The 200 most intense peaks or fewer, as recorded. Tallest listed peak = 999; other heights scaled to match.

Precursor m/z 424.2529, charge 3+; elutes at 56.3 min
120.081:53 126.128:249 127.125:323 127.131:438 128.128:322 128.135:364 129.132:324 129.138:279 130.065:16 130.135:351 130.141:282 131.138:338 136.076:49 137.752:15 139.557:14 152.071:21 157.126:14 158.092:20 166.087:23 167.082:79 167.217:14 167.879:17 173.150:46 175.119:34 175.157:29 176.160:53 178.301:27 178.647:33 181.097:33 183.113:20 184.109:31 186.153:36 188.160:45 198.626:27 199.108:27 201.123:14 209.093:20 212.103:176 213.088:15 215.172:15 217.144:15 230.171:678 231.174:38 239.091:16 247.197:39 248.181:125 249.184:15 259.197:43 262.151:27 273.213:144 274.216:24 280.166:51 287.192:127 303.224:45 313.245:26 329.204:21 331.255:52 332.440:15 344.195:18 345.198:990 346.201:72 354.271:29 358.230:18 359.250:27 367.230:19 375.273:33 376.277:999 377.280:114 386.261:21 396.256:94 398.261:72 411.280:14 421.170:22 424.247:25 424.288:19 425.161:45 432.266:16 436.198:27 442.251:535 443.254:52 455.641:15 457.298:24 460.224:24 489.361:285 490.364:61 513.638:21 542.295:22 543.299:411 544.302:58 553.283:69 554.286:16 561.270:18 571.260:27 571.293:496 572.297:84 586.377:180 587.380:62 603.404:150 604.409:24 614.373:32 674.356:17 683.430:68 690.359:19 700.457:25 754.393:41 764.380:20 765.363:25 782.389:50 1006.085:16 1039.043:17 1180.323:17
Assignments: 376.277 y1 +K(+229.16), 489.361 y2 +I, 603.404 y3 +N, 700.457 y4 +P, 345.198 b1 +(+229.16)-D, 442.251 b2 +P, 571.293 b3 +E, 782.389 b5 +PN, 359.250 y1-NH3, 586.377 y3-NH3, 683.430 y4-NH3, 553.283 b3-H2O, 764.380 b5-H2O, 765.363 b5-NH3, 543.299 a3, 754.393 a5, 184.109 internal-PN-CO, 212.103 internal-PN, 230.171 cleaved tag, 126.128 tag reporter, 127.125 tag reporter, 127.131 tag reporter, 128.128 tag reporter, 128.135 tag reporter, 129.132 tag reporter, 129.138 tag reporter, 130.135 tag reporter, 130.141 tag reporter, 131.138 tag reporter, 231.174 cleaved tag iso1, 346.201 b1 iso1, 377.280 y1 iso1, 443.254 b2 iso1, 490.364 y2 iso1, 544.302 a3 iso1, 554.286 b3-H2O iso1, 572.297 b3 iso1, 587.380 y3-NH3 iso1, 604.409 y3 iso1
Assignment: (+229.16)-DPEPNIK(+229.16)
Match confidence: 99%
Modified residues: a TMT 6/10/11-plex tag on the N-terminus and a TMT 6/10/11-plex tag on K7; Chemical formula: C51[13C]8H97N11[15N]2O17; Theoretical neutral mass: 1269.7334 Da; Explained intensity: 80%; Bonds covered: 6 of 6; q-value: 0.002; Source protein: Microtubule-associated protein 1B (Map1b, P14873); Location: 367-373; Observed mass: 1269.737 Da; Order not fixed by the main ion series: none

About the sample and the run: The sample analysed here came from Mus musculus. The sample: material: spinal cord, Triton X-100 insoluble fraction; extract: 0.5% Triton X-100 insoluble fraction. Proteins were digested with trypsin. Instrument = Orbitrap Fusion Lumos.